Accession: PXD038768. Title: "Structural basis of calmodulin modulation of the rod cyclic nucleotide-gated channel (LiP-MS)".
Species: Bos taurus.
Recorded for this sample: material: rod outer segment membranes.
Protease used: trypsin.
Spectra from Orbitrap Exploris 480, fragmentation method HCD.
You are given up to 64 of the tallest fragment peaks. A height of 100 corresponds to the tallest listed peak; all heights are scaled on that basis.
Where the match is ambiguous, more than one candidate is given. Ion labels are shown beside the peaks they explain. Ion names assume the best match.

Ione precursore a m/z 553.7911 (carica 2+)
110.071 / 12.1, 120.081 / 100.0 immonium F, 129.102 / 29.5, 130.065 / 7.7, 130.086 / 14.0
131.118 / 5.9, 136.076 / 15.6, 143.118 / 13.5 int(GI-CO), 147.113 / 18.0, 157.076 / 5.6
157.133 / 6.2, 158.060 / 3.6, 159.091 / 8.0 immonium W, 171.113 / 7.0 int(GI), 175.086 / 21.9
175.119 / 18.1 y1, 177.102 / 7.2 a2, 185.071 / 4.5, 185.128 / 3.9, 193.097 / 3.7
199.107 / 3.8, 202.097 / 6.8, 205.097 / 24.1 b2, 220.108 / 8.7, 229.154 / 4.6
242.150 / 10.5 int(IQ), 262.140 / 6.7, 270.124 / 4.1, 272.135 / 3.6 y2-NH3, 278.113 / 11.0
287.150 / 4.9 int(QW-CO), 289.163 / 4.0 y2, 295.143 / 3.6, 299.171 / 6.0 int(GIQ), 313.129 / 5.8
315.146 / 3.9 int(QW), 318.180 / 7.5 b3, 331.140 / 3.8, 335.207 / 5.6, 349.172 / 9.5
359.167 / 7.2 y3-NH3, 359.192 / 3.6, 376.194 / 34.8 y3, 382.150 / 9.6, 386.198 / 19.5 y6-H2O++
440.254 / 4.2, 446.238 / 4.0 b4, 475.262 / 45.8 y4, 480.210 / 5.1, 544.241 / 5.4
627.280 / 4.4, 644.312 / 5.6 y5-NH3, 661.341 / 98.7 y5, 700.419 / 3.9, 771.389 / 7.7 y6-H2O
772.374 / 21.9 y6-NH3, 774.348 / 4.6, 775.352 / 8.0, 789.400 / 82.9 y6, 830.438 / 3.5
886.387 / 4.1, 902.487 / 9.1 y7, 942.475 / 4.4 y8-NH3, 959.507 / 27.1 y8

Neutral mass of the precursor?
1105.568 Da, calculated as (m/z − 1.00728) × 2.

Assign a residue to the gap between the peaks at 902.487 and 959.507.
The residue matching the gap of 57.020 is glycine (G), residue mass 57.021.

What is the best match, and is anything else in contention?
FGIQWVSNR
Reliability: high

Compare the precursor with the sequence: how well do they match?
Since the calculated m/z is 553.7907, the error works out to +0.7 ppm.

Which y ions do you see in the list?
y1, y2, y3, y4, y5, y6, y7 and y8.

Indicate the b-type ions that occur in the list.
b2, b3 and b4.